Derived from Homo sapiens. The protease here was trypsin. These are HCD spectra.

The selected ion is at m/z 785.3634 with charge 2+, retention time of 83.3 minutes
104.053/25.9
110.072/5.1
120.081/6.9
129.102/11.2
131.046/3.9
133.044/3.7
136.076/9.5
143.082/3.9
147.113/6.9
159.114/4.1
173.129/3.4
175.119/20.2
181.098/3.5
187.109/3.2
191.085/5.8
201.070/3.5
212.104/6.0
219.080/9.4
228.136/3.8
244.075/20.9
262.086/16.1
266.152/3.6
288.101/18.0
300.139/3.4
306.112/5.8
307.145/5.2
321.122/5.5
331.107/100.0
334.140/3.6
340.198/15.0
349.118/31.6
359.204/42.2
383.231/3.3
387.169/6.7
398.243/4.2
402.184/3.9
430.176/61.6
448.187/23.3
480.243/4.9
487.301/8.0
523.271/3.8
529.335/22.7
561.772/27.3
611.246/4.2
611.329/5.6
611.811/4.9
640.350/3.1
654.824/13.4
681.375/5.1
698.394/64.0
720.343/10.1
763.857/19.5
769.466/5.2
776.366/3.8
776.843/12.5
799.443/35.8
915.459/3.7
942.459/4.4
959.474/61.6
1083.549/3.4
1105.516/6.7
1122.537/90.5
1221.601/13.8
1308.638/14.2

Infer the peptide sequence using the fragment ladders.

Precursor record: m/z 785.3634 | charge 2+ | neutral mass 1568.712 Da.

In the y series, reading runs from the C-terminus and begins at water plus a proton (19.018):
y1 175.119: +156.101 = R
y3 359.204: +184.085 = a mass that would fit P + S
y4 487.301: +128.097 = K
y6 698.394: +211.093 = a mass that would fit N + P
y7 799.443: +101.049 = T
y8 959.474: +160.031 = C(+57.02)
y9 1122.537: +163.063 = Y
y10 1221.601: +99.064 = V
y11 1308.638: +87.037 = S
How far from the last y ion to MH+? 261.08 = a mass that would fit C(+57.02) + T, or M(+15.99) + N

Stepping through the b ions from the N-terminus, beginning from a proton (1.007):
b1 131.046: +130.039 = S with the terminal +43.01
b2 262.086: +131.040 = M
b3 349.118: +87.032 = S
b4 448.187: +99.069 = V
b5 611.246: +163.059 = Y

The steps fix [+43.0058]-SMSVYC[+57.0215]T[211.093]K[184.085]R, where a mass stands for residues that they leave open.

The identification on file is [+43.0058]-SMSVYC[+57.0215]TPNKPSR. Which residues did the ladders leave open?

211.093: PN, 211.096 by calculation
184.085: PS, 184.085 by calculation
Peptide mass: 1568.708 Da (calculated).

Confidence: firm
Ions assigned:
immonium M: 104.053
b1+: 131.046
immonium C(cam): 133.044
immonium Y: 136.076
int SV-CO: 159.114
y1+: 175.119
int SV: 187.109
int MS-CO: 191.085
int MS-H2O: 201.070
int PN: 212.104
int MS: 219.080
b2-H2O+: 244.075
b2+: 262.086
a3+: 321.122
b3-H2O+: 331.107
int PNK: 340.198
b3+: 349.118
y3+: 359.204
b4-H2O+: 430.176
b4+: 448.187
y8++: 480.243
y4+: 487.301
y9++: 561.772
b5+: 611.246
y11++: 654.824
y6-NH3+: 681.375
y6+: 698.394
y12++: 720.343
precursor-NH3++: 776.843
y7+: 799.443
y8+: 959.474
y9-NH3+: 1105.516
y9+: 1122.537
y10+: 1221.601
y11+: 1308.638